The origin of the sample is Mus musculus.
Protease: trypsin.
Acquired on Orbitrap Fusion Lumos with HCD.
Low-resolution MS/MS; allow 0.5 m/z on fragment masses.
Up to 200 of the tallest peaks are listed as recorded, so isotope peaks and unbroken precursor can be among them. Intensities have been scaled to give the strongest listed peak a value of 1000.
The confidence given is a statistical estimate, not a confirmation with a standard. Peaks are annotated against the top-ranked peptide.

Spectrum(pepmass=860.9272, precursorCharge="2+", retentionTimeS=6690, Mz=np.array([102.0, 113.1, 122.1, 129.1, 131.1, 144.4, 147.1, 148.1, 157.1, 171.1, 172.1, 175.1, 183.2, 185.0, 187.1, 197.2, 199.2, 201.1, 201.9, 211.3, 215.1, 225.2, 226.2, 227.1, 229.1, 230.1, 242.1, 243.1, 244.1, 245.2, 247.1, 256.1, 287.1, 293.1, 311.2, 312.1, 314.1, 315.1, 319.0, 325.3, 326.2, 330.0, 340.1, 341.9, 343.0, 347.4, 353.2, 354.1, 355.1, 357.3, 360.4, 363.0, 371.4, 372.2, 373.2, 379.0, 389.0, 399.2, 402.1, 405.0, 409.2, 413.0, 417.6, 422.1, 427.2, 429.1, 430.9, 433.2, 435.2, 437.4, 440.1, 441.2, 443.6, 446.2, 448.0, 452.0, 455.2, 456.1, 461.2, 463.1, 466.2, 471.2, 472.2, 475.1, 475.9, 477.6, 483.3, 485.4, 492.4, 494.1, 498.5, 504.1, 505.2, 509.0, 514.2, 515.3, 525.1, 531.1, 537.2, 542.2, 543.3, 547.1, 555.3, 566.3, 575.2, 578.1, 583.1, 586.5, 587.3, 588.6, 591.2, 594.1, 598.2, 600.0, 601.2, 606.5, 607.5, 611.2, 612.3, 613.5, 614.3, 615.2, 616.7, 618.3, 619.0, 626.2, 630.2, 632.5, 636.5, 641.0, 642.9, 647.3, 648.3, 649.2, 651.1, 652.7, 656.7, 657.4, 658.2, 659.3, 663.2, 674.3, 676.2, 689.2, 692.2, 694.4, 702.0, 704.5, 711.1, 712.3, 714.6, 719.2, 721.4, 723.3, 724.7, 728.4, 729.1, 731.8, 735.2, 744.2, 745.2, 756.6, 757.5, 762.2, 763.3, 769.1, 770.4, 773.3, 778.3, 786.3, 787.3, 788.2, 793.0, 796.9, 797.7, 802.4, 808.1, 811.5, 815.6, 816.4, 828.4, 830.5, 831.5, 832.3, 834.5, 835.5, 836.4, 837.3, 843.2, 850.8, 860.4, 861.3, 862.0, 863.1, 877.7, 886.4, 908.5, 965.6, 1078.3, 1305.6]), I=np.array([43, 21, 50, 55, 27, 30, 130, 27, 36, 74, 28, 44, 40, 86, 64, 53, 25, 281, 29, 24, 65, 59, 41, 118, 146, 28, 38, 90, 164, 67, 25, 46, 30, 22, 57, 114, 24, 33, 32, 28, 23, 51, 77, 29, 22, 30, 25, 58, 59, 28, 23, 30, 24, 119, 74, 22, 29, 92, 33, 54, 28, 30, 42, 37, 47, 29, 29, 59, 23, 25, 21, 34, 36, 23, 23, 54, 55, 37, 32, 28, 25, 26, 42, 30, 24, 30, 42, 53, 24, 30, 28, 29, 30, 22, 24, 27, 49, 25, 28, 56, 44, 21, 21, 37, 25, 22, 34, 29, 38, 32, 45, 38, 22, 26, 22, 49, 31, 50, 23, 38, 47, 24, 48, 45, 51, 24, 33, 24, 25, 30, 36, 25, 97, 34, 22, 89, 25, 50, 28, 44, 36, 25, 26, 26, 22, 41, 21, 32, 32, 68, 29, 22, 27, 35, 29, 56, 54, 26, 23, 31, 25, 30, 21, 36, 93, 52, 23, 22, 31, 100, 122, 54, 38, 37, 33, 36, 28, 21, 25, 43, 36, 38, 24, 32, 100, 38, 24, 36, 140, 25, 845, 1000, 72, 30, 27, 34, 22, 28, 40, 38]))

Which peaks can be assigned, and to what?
{"129.1": "y1-H2O", "147.1": "y1", "201.1": "a2", "227.1": "y2-NH3", "229.1": "b2", "244.1": "y2", "312.1": "b3-H2O", "330.0": "b3", "372.2": "y3", "399.2": "b4-H2O", "514.2": "b5", "648.3": "y5", "649.2": "y5 M+1", "652.7": "y11++", "763.3": "y6", "834.5": "y7", "835.5": "y7 M+1"}

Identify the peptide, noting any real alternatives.
DITSPELMADYLQPK, very high, 99%